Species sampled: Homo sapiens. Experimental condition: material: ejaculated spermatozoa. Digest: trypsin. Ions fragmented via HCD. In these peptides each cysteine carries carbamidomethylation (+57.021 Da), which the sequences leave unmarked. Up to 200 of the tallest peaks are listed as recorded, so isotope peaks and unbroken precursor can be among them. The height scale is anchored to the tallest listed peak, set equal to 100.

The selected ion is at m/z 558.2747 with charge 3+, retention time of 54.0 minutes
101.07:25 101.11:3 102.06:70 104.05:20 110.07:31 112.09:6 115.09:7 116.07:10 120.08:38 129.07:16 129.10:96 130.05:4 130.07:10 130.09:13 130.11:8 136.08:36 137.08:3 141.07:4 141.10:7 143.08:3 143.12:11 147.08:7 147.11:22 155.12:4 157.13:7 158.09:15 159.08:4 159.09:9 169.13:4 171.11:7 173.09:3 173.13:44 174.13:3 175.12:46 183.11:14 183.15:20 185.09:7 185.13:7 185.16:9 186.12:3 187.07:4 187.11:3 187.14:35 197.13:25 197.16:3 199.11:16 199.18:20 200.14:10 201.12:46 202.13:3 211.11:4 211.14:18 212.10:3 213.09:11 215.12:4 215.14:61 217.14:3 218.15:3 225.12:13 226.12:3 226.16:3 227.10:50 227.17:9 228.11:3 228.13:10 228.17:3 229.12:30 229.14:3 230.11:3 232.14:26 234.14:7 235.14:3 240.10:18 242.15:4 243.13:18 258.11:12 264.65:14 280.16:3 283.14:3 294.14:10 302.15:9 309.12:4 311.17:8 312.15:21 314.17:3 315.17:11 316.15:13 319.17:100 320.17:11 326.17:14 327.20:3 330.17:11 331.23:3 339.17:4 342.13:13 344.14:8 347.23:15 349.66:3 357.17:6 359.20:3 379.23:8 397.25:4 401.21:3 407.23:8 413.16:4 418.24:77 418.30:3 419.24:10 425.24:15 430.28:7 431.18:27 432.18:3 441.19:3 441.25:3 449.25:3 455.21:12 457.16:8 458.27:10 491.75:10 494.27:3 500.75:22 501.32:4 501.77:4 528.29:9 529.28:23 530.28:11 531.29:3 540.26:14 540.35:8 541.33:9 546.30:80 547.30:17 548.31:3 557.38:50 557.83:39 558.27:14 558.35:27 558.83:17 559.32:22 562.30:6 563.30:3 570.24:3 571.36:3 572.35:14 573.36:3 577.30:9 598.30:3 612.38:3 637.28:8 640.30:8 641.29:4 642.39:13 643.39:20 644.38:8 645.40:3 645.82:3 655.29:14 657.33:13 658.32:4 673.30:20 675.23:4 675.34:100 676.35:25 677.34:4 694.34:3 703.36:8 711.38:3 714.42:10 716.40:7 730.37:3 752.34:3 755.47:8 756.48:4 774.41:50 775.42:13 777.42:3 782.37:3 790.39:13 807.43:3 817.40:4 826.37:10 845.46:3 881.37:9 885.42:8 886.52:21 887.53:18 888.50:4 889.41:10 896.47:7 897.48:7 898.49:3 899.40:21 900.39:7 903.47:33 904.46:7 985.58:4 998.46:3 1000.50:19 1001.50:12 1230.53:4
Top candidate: ELSLDDPEVEQVSGR 0.99
Modifications: none
Monoisotopic mass: 1671.7952 Da
Precursor mass error: +4.2 ppm
Share of listed intensity explained: 54%
Backbone bonds with an ion: 10 of 14
Protein match: Alanyl-tRNA editing protein Aarsd1 (AARSD1, Q9BTE6)
Order not fixed by the main ion series: E1-L2, L4-D6, P7-E8
Peaks accounted for: 101.07 (immonium Q) | 102.06 (a1) | 112.09 (immonium R-NH3) | 158.09 (y1-NH3) | 173.13 (LS-CO internal) | 174.13 (LS-CO internal M+1) | 175.12 (y1) | 183.11 (LS-H2O internal) | 185.09 (DP-CO internal) | 187.11 (VS internal) | 199.11 (PE-CO internal) | 200.14 (QV-CO internal) | 201.12 (LS internal) | 202.13 (LS internal M+1) | 213.09 (DP internal) | 215.14 (a2) | 225.12 (b2-H2O) | 227.10 (PE internal) | 228.11 (PE internal M+1) | 228.13 (QV internal) | 229.12 (LD internal) | 229.14 (QV internal M+1) | 230.11 (EQ-CO internal) | 232.14 (y2) | 240.10 (EQ-H2O internal) | 243.13 (b2) | 258.11 (EQ internal) | 264.65 (y5-H2O^2+) | 302.15 (y3-NH3) | 312.15 (b3-H2O) | 315.17 (QVS internal) | 316.15 (SLD internal) | 319.17 (y3) | 320.17 (y3 M+1) | 326.17 (PEV internal) | 330.17 (b3) | 339.17 (VEQ-H2O internal) | 342.13 (DPE internal) | 344.14 (LDD internal) | 357.17 (VEQ internal) | 401.21 (y4-NH3) | 418.24 (y4) | 419.24 (y4 M+1) | 425.24 (b4-H2O) | 431.18 (SLDD internal) | 432.18 (SLDD internal M+1) | 455.21 (PEVE internal) | 457.16 (DDPE internal) | 491.75 (y9-H2O^2+) | 500.75 (y9^2+) | 528.29 (y5-H2O) | 529.28 (y5-NH3) | 530.28 (y5-NH3 M+1) | 540.26 (b5-H2O) | 546.30 (y5) | 547.30 (y5 M+1) | 548.31 (y5 M+2) | 558.27 (p^3+) | 655.29 (b6-H2O) | 657.33 (y6-H2O) | 673.30 (b6) | 675.34 (y6) | 676.35 (y6 M+1) | 677.34 (y6 M+2) | 752.34 (b7-H2O) | 774.41 (y7) | 775.42 (y7 M+1) | 899.40 (b8) | 998.46 (b9) | 1000.50 (y9) | 1001.50 (y9 M+1)